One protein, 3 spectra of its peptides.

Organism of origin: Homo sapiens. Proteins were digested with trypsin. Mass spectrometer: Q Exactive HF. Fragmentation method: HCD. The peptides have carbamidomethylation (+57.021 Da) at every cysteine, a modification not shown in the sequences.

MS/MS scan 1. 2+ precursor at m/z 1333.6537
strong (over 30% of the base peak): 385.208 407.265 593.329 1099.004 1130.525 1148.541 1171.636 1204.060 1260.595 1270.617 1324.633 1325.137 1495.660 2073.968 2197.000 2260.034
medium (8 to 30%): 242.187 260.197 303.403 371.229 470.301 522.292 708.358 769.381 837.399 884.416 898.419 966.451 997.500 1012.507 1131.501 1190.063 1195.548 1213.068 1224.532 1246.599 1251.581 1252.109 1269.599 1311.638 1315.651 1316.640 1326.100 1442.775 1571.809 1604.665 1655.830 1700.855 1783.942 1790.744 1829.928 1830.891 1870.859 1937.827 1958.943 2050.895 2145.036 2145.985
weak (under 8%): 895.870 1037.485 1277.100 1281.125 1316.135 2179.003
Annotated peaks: y2 260.197, y3 407.265, y4 522.292, y5 593.329, y6 708.358, y7 837.399, y8 966.451, y10 1224.532, y12 1495.660, y15 1870.859, y18 2197.000, y18(2+) 1099.004, y19(2+) 1148.541, y20(2+) 1213.068, y21(2+) 1277.100, b2 242.187, b3 371.229, b4 470.301, b10 1171.636, b12 1442.775, b13 1571.809, b14 1700.855, b16 1958.943, b17 2073.968, b17(2+) 1037.485, b18 2145.036, b19 2260.034, b19(2+) 1130.525, b20(2+) 1204.060, b21(2+) 1260.595, y18-18 2179.003, b20-17(2+) 1195.548, b21-18(2+) 1251.581, prec-18(2+) 1324.633, prec-17(2+) 1325.137
Best hit: IKEVPTQFLDRDEEEEDADFLK
Confidence in the match: 0.99
Alternatives: none

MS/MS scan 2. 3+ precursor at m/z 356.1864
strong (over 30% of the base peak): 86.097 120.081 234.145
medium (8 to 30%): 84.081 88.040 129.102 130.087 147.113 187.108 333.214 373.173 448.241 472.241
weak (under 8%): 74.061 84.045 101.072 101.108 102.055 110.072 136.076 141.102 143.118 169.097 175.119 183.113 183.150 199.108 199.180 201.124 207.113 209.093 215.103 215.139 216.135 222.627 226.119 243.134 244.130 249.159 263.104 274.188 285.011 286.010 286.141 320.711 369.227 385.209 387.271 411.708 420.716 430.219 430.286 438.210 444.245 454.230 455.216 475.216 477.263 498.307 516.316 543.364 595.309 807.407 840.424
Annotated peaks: y1 147.113, y1(2+) 74.061, y2 234.145, y3 333.214, y4 448.241, y5 595.309, b2 244.130, b3 373.173, b4 472.241, y1-18 129.102, y1-17 130.087, b2-18 226.119, b4-18 454.230, b4-17 455.216, a1 88.040, a2 216.135, a4 444.245, int VS-18 169.097, int VS 187.108, int DV 215.103, int FD 263.104, imm(E-18) 84.045, imm(K-17) 84.081, imm(K) 101.108, imm(E) 102.055, imm(F) 120.081
Best hit: DKEVFDVSK
Confidence in the match: 0.99
Alternatives: none

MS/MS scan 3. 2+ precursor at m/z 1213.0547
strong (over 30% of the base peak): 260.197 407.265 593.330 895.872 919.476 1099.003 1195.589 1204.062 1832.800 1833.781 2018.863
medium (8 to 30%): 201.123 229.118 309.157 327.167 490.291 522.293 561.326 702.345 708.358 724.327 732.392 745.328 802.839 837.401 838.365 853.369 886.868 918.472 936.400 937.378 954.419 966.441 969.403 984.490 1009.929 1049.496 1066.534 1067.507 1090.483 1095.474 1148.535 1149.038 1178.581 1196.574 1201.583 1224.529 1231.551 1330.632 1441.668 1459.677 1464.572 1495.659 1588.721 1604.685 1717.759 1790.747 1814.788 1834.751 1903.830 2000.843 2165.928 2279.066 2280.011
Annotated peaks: y2 260.197, y3 407.265, y4 522.293, y5 593.330, y6 708.358, y7 837.401, y8 966.441, y9 1095.474, y10 1224.529, y12 1495.659, y18(2+) 1099.003, y19(2+) 1148.535, b2 229.118, b6 702.345, b10 1201.583, b11 1330.632, b12 1459.677, b13 1588.721, b14 1717.759, b15 1832.800, b16 1903.830, b17 2018.863, b17(2+) 1009.929, b18 2165.928, y18-17(2+) 1090.483, y19-17 2279.066, b12-18 1441.668, b15-18 1814.788, b17-18 2000.843, a2 201.123, prec-18(2+) 1204.062, int PTQ-18 309.157, int PTQ 327.167, y19(2+)+i 1149.038
Best hit: EVPTQFLDRDEEEEDADFLK
Confidence in the match: 0.99
Alternatives: none

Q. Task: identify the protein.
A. Probable ATP-dependent RNA helicase DDX10 (DDX10, Q13206).

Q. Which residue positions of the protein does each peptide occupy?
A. DKEVFDVSK (484-492), IKEVPTQFLDRDEEEEDADFLK (616-637), EVPTQFLDRDEEEEDADFLK (618-637).

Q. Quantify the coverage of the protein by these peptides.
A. The peptides cover 31 of the 875 residues, i.e. 4%.